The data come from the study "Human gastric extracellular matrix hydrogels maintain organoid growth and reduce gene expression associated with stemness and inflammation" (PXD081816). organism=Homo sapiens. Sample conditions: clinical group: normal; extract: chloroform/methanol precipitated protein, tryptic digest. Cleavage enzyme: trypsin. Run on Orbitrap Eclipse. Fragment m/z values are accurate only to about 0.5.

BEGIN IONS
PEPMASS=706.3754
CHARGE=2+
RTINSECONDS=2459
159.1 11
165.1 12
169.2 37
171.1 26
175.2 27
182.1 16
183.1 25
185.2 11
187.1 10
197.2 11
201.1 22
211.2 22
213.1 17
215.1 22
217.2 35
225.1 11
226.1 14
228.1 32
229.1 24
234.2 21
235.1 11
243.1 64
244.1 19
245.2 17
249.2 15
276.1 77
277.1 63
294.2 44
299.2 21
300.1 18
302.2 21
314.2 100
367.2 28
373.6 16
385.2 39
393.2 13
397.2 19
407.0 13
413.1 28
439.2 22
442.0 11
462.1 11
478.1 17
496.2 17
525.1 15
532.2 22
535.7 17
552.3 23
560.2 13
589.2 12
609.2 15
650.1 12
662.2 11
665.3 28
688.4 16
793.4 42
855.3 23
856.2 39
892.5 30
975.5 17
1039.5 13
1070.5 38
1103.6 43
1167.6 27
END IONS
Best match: IMGAM(ox)VQIITYR - near certain
Monoisotopic mass: 1410.7363 Da; Precursor error: -0.1 ppm; Matched intensity: 18%; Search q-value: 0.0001; Protein: Eosinophil peroxidase (EPX, P11678); Organism: Homo sapiens; Measured neutral mass: 1410.736 Da; Residues the ladder does not order: I1-M2, T10-Y11
Ion assignments:
793.4 y6
217.2 a2
892.5 y7
665.3 y5
1167.6 y10
175.2 y1
552.3 y4
439.2 y3
302.2 b3
397.2 y6²⁺
1039.5 y8